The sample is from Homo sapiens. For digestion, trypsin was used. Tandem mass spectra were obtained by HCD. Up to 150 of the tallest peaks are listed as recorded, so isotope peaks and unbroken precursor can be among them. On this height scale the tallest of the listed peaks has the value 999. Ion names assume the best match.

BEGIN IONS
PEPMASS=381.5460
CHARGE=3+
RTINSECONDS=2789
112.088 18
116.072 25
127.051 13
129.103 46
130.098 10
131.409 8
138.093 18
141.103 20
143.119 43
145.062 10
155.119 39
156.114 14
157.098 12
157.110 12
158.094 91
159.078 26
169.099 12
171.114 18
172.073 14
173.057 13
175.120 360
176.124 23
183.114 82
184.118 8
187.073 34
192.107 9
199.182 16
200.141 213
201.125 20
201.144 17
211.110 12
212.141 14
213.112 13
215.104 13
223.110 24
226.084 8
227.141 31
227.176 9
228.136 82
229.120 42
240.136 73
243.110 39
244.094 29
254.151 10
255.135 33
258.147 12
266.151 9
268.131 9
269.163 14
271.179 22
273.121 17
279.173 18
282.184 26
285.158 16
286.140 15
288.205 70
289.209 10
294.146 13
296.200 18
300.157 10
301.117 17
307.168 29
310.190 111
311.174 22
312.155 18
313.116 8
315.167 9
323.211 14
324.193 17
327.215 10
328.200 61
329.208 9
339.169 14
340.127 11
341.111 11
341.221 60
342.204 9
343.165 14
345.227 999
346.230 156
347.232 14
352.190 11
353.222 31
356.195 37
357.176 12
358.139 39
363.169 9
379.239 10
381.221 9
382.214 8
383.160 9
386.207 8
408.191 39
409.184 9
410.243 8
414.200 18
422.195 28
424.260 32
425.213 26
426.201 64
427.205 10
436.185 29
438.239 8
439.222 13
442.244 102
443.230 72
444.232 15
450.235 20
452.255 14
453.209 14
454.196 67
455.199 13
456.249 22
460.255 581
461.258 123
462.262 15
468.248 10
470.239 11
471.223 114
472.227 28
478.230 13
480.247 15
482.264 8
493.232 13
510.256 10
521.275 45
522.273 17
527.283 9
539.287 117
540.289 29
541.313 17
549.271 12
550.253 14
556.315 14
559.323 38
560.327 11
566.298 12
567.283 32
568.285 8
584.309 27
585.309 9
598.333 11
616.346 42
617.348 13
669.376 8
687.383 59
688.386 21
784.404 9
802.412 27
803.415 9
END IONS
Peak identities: y1 +R 175.12 | y2 +L 288.21 | y3 +G 345.23 | y4 +D 460.26 | y5 +V 559.32 | y6 +G 616.35 | y7 +A 687.38 | y8 +D 802.41 | b2 +NL 228.14 | b3 +I 341.22 | b4 +D 456.25 | b5 +A 527.28 | b6 +G 584.31 | y1-H2O 157.11 | y1-NH3 158.09 | y2-NH3 271.18 | y3-H2O 327.22 | y3-NH3 328.20 | y4-H2O 442.24 | y4-NH3 443.23 | y5-H2O 541.31 | y6-H2O 598.33 | y7-H2O 669.38 | y8-H2O 784.40 | b2-NH3 211.11 | b3-H2O 323.21 | b3-NH3 324.19 | b4-H2O 438.24 | b4-NH3 439.22 | b5-NH3 510.26 | b6-H2O 566.30 | b6-NH3 567.28 | a2 200.14 | a6 556.32 | internal GV-CO 129.10 | internal GL-CO 143.12 | internal DG-CO 145.06 | internal GV 157.10 | internal DA-CO 159.08 | internal GL 171.11 | internal DG 173.06 | internal DA 187.07 | internal LI-CO 199.18 | internal ID-CO 201.13 | internal VD 215.10 | internal LI 227.18 | internal ID 229.12 | internal DAG 244.09 | internal DGL 286.14 | internal IDA 300.16 | internal LID 342.20 | internal DAGV 343.17 | imm. R-NH3 112.09 | y1 M+1 176.12 | a2 M+1 201.14 | y2 M+1 289.21 | y3 M+1 346.23 | y3 M+2 347.23 | y4-NH3 M+1 444.23 | y4 M+1 461.26 | y4 M+2 462.26 | y5 M+1 560.33 | b6-NH3 M+1 568.29 | b6 M+1 585.31 | y6 M+1 617.35 | y7 M+1 688.39 | y8 M+1 803.42
Putative peptide: NLIDAGVDGLR - secure, 99%
Mass error: +6.1 ppm
Protein match: Inosine-5'-monophosphate dehydrogenase 1 (IMPDH1, P20839)
Residues whose order the peaks leave open: N1-L2